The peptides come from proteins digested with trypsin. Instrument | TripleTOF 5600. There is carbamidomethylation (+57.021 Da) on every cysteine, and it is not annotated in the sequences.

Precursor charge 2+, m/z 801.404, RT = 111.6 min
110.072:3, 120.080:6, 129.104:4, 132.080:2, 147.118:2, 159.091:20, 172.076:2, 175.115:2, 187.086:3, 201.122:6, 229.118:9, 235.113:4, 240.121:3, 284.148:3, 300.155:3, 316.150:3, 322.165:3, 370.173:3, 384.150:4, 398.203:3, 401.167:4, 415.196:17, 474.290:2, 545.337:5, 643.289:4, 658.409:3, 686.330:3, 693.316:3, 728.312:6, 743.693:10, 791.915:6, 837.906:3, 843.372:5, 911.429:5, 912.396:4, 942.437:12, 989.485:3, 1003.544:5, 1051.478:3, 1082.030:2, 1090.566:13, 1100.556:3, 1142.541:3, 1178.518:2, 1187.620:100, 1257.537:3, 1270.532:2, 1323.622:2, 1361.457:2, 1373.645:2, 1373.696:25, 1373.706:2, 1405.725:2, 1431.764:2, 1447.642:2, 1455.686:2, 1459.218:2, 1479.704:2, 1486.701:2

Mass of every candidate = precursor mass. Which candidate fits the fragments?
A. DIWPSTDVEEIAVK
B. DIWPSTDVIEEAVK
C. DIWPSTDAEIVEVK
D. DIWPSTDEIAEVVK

DIWPSTDEIAEVVK (D). The number of matched b and y ions is 7 for A, 7 for B, 8 for C and 10 for D.

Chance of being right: 99%
Peak labels: y4 474.290 | y5 545.337 | y6 658.409 | y9 1003.544 | y10 1090.566 | y11 1187.620 | y12 1373.696 | b2 229.118 | b3 415.196 | b13 1455.686 | y1-18 129.104 | a2 201.122 | internal AEV 300.155 | internal PSTD 401.167 | internal PSTDEI 643.289 | imm W 159.091